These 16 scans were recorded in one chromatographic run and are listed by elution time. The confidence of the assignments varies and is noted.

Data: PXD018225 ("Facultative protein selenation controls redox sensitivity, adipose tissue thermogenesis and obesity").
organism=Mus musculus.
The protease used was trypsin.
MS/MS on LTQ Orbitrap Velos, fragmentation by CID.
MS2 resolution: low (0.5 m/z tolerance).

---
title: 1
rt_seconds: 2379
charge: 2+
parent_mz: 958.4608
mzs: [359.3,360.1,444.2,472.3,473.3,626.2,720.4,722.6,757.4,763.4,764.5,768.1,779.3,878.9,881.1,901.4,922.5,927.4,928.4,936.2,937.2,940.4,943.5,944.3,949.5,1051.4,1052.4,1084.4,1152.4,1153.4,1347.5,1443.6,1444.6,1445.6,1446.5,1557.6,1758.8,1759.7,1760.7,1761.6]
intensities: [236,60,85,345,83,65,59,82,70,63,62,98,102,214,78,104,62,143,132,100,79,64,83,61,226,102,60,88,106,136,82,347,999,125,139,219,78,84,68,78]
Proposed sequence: (tmt)-ELPGHTGYLSC(nem)C(nem)R with an M+1 precursor
Match probability: 99%
Runners-up: n/a
Peak annotations: 1051.4 (y7) | 1152.4 (y8) | 1443.6 (y11) | 722.6 (y11++) | 779.3 (y12++) | 359.3 (b1) | 472.3 (b2) | 626.2 (b4) | 763.4 (b5) | 1084.4 (b8) | 444.2 (a2) | 473.3 (b2 isotope) | 1052.4 (y7 isotope)

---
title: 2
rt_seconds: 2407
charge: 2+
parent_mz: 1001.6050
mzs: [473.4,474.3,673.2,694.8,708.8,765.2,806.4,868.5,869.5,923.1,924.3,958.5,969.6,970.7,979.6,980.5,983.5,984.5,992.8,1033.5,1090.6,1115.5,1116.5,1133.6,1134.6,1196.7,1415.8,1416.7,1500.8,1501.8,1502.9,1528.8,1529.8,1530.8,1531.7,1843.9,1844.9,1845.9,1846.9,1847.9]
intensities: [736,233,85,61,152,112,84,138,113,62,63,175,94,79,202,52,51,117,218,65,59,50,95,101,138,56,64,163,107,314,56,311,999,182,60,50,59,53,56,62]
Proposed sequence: (tmt)-QRYEILTPNAIPK(tmt) with an M+1 precursor
Match probability: 99%
Runners-up: n/a
Peak annotations: 473.4 (y2) | 868.5 (y6) | 969.6 (y7) | 806.4 (b4) | 1133.6 (b7) | 1415.8 (b10) | 1528.8 (b11) | 765.2 (b11++) | 1115.5 (b7-H2O) | 1116.5 (b7-NH3) | 1500.8 (a11) | 474.3 (y2 isotope)

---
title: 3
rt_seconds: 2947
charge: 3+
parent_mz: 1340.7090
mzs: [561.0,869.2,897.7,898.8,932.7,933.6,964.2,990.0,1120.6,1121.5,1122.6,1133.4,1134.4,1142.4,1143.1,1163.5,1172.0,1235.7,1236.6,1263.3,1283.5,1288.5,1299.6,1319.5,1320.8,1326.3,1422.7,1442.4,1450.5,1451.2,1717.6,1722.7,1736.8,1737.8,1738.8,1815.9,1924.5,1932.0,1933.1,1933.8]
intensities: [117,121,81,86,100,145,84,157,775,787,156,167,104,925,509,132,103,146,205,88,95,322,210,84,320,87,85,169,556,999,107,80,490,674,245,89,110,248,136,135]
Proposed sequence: (tmt)-K(tmt)TETVC(nem)TFQDGALVQHQQWDGK(tmt)ESTITR with an M+1 precursor
Match probability: 90%
Runners-up: n/a
Peak annotations: 1120.6 (y8) | 561.0 (y8++) | 1142.4 (y18++) | 1736.8 (b10) | 869.2 (b10++) | 897.7 (b11++) | 932.7 (b12++) | 990.0 (b13++) | 1172.0 (b16++) | 1299.6 (b18++) | 1450.5 (b20++) | 1815.9 (b25++) | 1235.7 (y9 or b17++)

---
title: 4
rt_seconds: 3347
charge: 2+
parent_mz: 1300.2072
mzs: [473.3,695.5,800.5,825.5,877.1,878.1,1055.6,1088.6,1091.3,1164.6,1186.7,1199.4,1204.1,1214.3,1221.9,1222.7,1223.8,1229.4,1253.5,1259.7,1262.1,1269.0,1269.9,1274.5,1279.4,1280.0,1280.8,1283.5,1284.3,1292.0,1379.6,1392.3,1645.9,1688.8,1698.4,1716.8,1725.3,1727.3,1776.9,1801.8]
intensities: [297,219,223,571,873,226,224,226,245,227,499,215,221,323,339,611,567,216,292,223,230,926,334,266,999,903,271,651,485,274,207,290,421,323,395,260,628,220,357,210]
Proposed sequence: (tmt)-FN(deam)GGGHINHTIFWTNLSPK(tmt)
Match probability: 25%
Runners-up: (tmt)-EFSWSAGLTAHQRVHTGEK(tmt) (20%)
Peak annotations (top candidate): 473.3 (y2) | 1221.9 (y8) | 800.5 (b6) | 1164.6 (b9)

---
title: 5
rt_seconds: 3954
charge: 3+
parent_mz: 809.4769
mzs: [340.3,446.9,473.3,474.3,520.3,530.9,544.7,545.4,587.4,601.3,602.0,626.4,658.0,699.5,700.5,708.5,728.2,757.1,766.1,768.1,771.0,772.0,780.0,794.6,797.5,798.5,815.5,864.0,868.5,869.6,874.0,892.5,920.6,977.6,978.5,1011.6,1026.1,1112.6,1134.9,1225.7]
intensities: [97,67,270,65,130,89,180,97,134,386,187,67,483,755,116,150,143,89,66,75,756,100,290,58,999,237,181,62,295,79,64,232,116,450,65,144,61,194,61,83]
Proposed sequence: (tmt)-VAPEEHPVLLTE(me)APLNPK(tmt)
Match probability: 90%
Runners-up: n/a
Peak annotations: 473.3 (y2) | 587.4 (y3) | 797.5 (y5) | 868.5 (y6) | 1011.6 (y7) | 1112.6 (y8) | 1225.7 (y9) | 768.1 (y12++) | 626.4 (b4) | 892.5 (b6) | 446.9 (b6++) | 544.7 (b8++) | 658.0 (b10++) | 708.5 (b11++) | 780.0 (b12++) | 815.5 (b13++) | 864.0 (b14++) | 920.6 (b15++) | 977.6 (b16++) | 1026.1 (b17++) | 699.5 (b11-H2O++) | 771.0 (b12-H2O++) | 601.3 (b9++ or y14+++) | 474.3 (y2 isotope) | 798.5 (y5 isotope) | 869.6 (y6 isotope)

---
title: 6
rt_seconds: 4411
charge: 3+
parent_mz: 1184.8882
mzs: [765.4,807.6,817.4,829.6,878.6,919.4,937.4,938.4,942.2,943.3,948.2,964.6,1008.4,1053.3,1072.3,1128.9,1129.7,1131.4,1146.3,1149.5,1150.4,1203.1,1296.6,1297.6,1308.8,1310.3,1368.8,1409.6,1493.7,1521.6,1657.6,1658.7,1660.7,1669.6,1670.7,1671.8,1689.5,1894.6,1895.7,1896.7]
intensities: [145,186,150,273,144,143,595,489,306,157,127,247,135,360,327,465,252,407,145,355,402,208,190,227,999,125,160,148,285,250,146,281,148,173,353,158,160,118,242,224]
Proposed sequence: (tmt)-EAEEEFWQN(deam)QHPQPYIFPDSPGGTSFER
Match probability: 40%
Runners-up: (tmt)-EAEEEFWQNQ(deam)HPQPYIFPDSPGGTSFER (30%); (tmt)-EAEEEFWQ(deam)NQHPQPYIFPDSPGGTSFER (15%)
Peak annotations (top candidate): 937.4 (y9) | 1149.5 (y11) | 1296.6 (y12) | 1409.6 (y13) | 948.2 (y17++) | 1368.8 (y23++) | 817.4 (b5) | 1150.4 (b7) | 1521.6 (b10) | 1658.7 (b11) | 878.6 (b12++) | 942.2 (b13++) | 1072.3 (b15++) | 1128.9 (b16++) | 1308.8 (b19++) | 1689.5 (b27++) | 919.4 (y9-H2O) | 1493.7 (a10)

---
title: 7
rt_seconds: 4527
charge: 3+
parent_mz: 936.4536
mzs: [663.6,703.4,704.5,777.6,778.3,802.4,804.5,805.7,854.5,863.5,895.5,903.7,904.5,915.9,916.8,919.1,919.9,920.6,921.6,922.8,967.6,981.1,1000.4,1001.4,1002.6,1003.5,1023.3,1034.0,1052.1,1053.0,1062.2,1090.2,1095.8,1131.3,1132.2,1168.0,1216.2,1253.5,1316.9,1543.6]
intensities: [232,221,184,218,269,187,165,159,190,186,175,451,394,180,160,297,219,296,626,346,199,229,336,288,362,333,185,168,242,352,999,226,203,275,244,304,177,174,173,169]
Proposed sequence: (tmt)-C(nem)EEHFPVEIDTADYVSSGPSIR with an M+2 precursor
Match probability: 99%
Runners-up: n/a
Peak annotations: 703.4 (y7) | 802.4 (y8) | 903.7 (y17++) | 1000.4 (b5) | 663.6 (b8++) | 863.5 (b12++) | 1002.6 (b14++) | 1052.1 (b15++) | 1095.8 (b16++) | 1168.0 (b18++) | 1216.2 (b19++) | 777.6 (b10++ or y21-H2O+++)

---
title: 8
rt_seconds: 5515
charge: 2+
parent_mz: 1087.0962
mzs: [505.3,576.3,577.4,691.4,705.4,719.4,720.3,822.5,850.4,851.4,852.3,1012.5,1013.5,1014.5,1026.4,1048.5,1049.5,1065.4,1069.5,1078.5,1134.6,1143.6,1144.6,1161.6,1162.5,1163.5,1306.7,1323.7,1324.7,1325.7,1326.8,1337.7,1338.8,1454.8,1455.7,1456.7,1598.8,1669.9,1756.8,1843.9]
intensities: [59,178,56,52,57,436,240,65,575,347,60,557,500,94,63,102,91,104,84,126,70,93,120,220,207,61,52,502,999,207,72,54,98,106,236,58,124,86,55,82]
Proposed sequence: (tmt)-TSSAE(me)MPTIPLGSAVEAIR
Match probability: 40%
Runners-up: n/a
Peak annotations: 1012.5 (y10) | 1323.7 (y13) | 1454.8 (y14) | 505.3 (b3) | 576.3 (b4) | 719.4 (b5) | 850.4 (b6) | 1048.5 (b8) | 1161.6 (b9) | 1306.7 (y13-NH3) | 1143.6 (b9-H2O) | 1144.6 (b9-NH3) | 691.4 (a5) | 822.5 (a6) | 577.4 (b4 isotope) | 720.3 (b5 isotope) | 851.4 (b6 isotope)

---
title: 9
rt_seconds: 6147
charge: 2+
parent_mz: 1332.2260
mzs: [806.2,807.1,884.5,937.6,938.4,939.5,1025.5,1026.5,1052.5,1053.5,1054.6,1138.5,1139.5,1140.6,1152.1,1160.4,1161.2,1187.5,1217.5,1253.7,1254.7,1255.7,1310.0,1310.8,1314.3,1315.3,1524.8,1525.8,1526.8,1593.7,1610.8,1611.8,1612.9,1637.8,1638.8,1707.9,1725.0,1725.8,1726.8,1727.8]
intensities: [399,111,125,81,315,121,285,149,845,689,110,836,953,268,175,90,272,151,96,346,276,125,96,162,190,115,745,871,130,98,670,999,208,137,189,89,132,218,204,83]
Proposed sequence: (tmt)-LGFGSFVDK(tmt)DISPFSYTAPR with an M+1 precursor
Match probability: 90%
Runners-up: n/a
Peak annotations: 938.4 (y8) | 1025.5 (y9) | 1138.5 (y10) | 1253.7 (y11) | 1610.8 (y12) | 806.2 (y12++) | 1725.8 (y13) | 937.6 (b7) | 1052.5 (b8) | 1524.8 (b10) | 1637.8 (b11) | 1725.0 (b12) | 1593.7 (y12-NH3) | 1707.9 (b12-NH3 or y13-H2O) | 939.5 (y8 isotope) | 1026.5 (y9 isotope) | 1053.5 (b8 isotope) | 1254.7 (y11 isotope) | 1525.8 (b10 isotope) | 1726.8 (y13 isotope)

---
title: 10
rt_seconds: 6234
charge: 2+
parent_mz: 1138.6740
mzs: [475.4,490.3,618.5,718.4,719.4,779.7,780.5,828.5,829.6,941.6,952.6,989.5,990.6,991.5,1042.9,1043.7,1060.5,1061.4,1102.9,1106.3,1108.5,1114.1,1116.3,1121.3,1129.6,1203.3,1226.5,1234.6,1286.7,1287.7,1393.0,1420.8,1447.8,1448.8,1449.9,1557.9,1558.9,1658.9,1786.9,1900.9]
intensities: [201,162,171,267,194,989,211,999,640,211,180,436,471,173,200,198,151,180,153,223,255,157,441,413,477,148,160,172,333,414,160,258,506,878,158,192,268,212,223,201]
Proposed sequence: (tmt)-LFLDRDLMTLPIQNK(tmt) with an M+1 precursor
Match probability: 99%
Runners-up: n/a
Peak annotations: 618.5 (y3) | 828.5 (y5) | 941.6 (y6) | 1286.7 (y9) | 1557.9 (y11) | 779.7 (y11++) | 718.4 (b4) | 989.5 (b6) | 1447.8 (b10) | 490.3 (y2 or b2) | 1129.6 (prec-H2O++) | 829.6 (y5 isotope)

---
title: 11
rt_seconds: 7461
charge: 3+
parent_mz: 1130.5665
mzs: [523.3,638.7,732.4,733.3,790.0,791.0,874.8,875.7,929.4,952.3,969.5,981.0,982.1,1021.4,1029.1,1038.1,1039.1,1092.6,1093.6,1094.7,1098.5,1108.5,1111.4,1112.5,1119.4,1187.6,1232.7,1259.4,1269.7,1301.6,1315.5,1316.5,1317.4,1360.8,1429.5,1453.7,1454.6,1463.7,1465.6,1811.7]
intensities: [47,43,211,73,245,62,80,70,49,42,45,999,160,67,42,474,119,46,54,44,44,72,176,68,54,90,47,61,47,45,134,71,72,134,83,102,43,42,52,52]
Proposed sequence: C(nem)VGVGESDGSIWNPDGIDPK(tmt)ELEDFK(tmt)
Match probability: 99%
Runners-up: n/a
Peak annotations: 1463.7 (y8) | 732.4 (y8++) | 790.0 (y9++) | 981.0 (y13++) | 1038.1 (y14++) | 1187.6 (y16++) | 1317.4 (y19++) | 1360.8 (y20++) | 1453.7 (y22++) | 969.5 (y22+++) | 929.4 (b9) | 1315.5 (b12) | 1429.5 (b13) | 1811.7 (b17) | 1029.1 (y14-H2O++) | 1111.4 (b11-H2O) | 1112.5 (b11-H2O isotope) | 1316.5 (b12 isotope)

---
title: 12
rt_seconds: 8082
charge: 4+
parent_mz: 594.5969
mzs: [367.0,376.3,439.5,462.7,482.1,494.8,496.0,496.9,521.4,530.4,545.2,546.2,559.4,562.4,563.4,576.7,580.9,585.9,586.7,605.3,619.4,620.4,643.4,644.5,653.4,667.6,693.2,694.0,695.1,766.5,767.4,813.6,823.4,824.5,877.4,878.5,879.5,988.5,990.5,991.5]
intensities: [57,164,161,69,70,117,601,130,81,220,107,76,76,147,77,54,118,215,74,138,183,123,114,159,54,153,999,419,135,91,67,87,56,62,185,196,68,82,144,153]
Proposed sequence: (tmt)-LQEYNIPGVIQSAIGWK(tmt) with an M+1 precursor
Match probability: 90%
Runners-up: n/a
Peak annotations: 376.3 (y1) | 562.4 (y2) | 619.4 (y3) | 644.5 (y10++) | 693.2 (y11++) | 877.4 (b5) | 990.5 (b6) | 496.0 (b6++) | 878.5 (b14++)

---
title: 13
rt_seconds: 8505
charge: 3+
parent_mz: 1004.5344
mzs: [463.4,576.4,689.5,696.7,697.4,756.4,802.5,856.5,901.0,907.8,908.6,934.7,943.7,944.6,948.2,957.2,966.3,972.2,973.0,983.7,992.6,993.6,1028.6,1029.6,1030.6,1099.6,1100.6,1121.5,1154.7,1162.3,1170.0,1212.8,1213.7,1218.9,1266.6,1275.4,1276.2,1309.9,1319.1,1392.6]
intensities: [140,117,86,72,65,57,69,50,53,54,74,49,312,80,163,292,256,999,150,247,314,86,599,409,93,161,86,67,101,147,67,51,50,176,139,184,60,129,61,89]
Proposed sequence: (tmt)-GRTWTLC(nem)GT(ph)PEYLAPEIILSK(tmt)
Match probability: 80%
Runners-up: n/a
Peak annotations: 463.4 (y2) | 576.4 (y3) | 689.5 (y4) | 802.5 (y5) | 1028.6 (y7) | 1099.6 (y8) | 1212.8 (y9) | 957.2 (b13++) | 992.6 (b14++) | 1162.3 (b17++) | 1218.9 (b18++) | 1275.4 (b19++) | 1319.1 (b20++) | 1392.6 (b9-H2O) | 907.8 (b13-H3PO4++) | 943.7 (b14-H3PO4++) | 983.7 (b14-H2O++) | 1170.0 (b18-H3PO4++) | 1309.9 (b20-H2O++) | 1266.6 (b19-NH3++ or b19-H2O++) | 972.2 (prec-H3PO4+++) | 1029.6 (y7 isotope) | 1100.6 (y8 isotope)

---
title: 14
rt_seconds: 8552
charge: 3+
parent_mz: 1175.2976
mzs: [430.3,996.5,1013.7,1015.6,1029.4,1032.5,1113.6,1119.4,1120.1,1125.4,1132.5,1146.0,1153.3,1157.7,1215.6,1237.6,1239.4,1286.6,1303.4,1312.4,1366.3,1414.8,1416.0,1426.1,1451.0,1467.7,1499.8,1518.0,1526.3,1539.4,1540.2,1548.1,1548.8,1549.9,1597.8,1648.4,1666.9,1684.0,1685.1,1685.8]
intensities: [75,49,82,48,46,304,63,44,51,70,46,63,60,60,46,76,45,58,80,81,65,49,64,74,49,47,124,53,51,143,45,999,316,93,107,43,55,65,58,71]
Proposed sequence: (tmt)-TVPPAVTGVTFLSGGQSEEEASINLNAINK(tmt) with a sodium ion in place of a proton (+21.982 Da) (unlocalised)
Match probability: 40%
Runners-up: n/a
Peak annotations: 1015.6 (y7) | 1215.6 (y9) | 1416.0 (y11) | 1451.0 (y26++) | 1548.1 (y28++) | 1597.8 (y29++) | 430.3 (b2) | 1499.8 (b13) | 1312.4 (b24++) | 1518.0 (b28++) | 1548.8 (y12-H2O) | 1146.0 (b21-H2O++) | 1303.4 (b24-H2O++) | 1549.9 (y12-H2O isotope)

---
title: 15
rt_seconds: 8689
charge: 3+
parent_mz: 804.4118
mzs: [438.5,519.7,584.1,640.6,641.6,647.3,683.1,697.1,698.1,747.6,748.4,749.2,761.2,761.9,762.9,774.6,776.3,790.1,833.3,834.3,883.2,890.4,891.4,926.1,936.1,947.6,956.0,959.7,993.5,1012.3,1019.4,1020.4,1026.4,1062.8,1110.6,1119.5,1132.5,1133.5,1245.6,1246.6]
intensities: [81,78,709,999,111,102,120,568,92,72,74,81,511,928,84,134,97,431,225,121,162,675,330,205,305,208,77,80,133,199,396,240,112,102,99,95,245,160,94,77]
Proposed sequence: (tmt)-N(deam)FHVFYQLLEGGEEETLR
Match probability: 85%
Runners-up: (tmt)-NFHVFYQ(deam)LLEGGEEETLR (10%)
Peak annotations (top candidate): 647.3 (y5) | 776.3 (y6) | 833.3 (y7) | 890.4 (y8) | 1019.4 (y9) | 1132.5 (y10) | 1245.6 (y11) | 438.5 (b5++) | 519.7 (b6++) | 584.1 (b7++) | 697.1 (b9++) | 761.2 (b10++) | 790.1 (b11++) | 947.6 (b14++) | 1012.3 (b15++) | 1062.8 (b16++) | 1119.5 (b17++) | 640.6 (b8++ or y16+++) | 883.2 (b13++ or y15-H2O++) | 834.3 (y7 isotope) | 891.4 (y8 isotope) | 1020.4 (y9 isotope) | 1133.5 (y10 isotope) | 1246.6 (y11 isotope)

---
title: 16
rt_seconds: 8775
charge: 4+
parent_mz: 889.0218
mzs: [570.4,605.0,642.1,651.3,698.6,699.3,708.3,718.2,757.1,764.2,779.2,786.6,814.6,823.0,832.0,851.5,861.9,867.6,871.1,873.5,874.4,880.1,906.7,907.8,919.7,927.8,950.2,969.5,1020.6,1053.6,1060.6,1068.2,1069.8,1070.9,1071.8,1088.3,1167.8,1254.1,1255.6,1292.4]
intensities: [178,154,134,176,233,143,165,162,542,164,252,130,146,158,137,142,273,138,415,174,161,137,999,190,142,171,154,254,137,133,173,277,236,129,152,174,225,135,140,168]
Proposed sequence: (tmt)-VFSPNVVNLTLVDLPGMTK(tmt)VPVGDQPK(tmt) with an M+1 precursor
Match probability: 90%
Runners-up: n/a
Peak annotations: 969.5 (y7) | 764.2 (y10++) | 906.7 (y13++) | 605.0 (y13+++) | 1020.6 (y15++) | 823.0 (y19+++) | 873.5 (b6) | 757.1 (b12++) | 814.6 (b13++) | 871.1 (b14++) | 919.7 (b15++) | 1292.4 (b20++) | 699.3 (y4-NH3)